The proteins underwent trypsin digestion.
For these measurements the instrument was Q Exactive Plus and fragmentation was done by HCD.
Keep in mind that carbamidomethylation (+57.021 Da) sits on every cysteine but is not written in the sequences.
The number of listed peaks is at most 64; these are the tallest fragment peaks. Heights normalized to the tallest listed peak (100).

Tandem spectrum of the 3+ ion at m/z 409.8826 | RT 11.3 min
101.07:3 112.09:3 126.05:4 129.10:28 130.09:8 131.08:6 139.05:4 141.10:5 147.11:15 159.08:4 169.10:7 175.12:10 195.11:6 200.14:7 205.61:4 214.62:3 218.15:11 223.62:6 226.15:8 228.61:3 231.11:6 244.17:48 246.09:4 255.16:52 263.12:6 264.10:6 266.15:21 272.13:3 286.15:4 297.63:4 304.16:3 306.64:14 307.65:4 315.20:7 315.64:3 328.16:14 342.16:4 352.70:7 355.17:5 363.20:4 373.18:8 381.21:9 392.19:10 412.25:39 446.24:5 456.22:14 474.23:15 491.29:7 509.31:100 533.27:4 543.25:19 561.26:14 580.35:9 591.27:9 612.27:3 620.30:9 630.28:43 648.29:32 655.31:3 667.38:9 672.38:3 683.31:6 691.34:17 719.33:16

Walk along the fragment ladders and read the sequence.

The precursor m/z of 409.8826 at charge 3+ translates to a neutral mass of 1226.626 Da.

The y ladder begins at 19.018 (water plus a proton) and is read from the C-terminus:
y1 147.11: +128.09 = K
y2 244.17: +97.06 = P
y3 315.20: +71.03 = A
y4 412.25: +97.05 = P
y5 509.31: +97.06 = P
y6 580.35: +71.04 = A
y7 667.38: +87.03 = S
What is left from the last y ion to MH+: 560.25 = a gap, not read here

b series, N-terminal end first, starting from the mass of a proton (1.007):
b2 286.15: +285.14 = possibly E + R, or V + W (order not shown)
b3 373.18: +87.03 = S
b4 474.23: +101.05 = T
b5 561.26: +87.03 = S
b6 648.29: +87.03 = S
b7 719.33: +71.04 = A

Reading, N- to C-terminus: {285.14}STSSAPPAPK (unresolved stretches are given as masses).

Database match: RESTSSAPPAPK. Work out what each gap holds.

The gap of 285.14 is RE, calculated 285.144.
The peptide's calculated mass is 1226.626 Da.

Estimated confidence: 0.99
Ion assignments: 147.11 is y1; 244.17 is y2; 315.20 is y3; 412.25 is y4; 509.31 is y5; 255.16 is y5++; 580.35 is y6; 667.38 is y7; 286.15 is b2; 373.18 is b3; 474.23 is b4; 561.26 is b5; 648.29 is b6; 719.33 is b7; 129.10 is y1-H2O; 130.09 is y1-NH3; 226.15 is y2-H2O; 355.17 is b3-H2O; 456.22 is b4-H2O; 228.61 is b4-H2O++; 543.25 is b5-H2O; 272.13 is b5-H2O++; 630.28 is b6-H2O; 315.64 is b6-H2O++; 446.24 is a4; 533.27 is a5; 620.30 is a6; 691.34 is a7; 131.08 is int. SA-CO; 141.10 is int. AP-CO; 159.08 is int. SA; 169.10 is int. AP; 195.11 is int. PP; 266.15 is int. APP; 363.20 is int. PPAP; 112.09 is immonium R-NH3